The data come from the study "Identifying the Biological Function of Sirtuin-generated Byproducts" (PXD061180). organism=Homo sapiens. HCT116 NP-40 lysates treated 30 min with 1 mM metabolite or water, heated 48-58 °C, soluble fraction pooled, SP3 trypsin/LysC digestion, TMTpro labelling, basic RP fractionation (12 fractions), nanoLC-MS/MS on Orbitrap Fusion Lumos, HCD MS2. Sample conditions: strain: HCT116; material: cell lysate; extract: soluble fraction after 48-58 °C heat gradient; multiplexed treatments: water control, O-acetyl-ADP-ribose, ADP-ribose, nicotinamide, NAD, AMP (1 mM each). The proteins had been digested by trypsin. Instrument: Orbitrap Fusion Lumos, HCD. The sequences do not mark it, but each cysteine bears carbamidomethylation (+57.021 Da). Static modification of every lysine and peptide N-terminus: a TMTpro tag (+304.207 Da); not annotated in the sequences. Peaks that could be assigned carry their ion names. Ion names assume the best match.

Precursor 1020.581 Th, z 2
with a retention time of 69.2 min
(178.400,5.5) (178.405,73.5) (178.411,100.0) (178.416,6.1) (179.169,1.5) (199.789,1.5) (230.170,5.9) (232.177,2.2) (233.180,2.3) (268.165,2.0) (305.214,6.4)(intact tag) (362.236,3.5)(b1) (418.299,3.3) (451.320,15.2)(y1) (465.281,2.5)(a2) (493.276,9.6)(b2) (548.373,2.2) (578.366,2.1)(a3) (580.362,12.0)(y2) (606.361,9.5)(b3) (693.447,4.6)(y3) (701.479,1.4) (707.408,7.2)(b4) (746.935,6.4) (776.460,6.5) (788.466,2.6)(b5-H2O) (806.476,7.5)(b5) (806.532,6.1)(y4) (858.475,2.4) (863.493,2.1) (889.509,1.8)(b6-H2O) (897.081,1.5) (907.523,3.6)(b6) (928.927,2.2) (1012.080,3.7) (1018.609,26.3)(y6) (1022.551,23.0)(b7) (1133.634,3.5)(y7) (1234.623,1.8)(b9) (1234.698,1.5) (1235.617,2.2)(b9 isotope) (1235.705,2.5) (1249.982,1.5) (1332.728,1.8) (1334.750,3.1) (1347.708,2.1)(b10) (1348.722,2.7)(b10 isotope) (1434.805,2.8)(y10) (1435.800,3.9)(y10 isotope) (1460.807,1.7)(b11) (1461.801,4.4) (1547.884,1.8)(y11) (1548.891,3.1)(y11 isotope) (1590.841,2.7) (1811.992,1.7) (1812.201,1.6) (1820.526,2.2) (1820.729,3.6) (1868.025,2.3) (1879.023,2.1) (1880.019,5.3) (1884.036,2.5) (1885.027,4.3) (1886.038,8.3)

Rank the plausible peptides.
GMITVTDPDLIEK
Match confidence: confident

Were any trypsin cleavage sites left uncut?
Count: 0.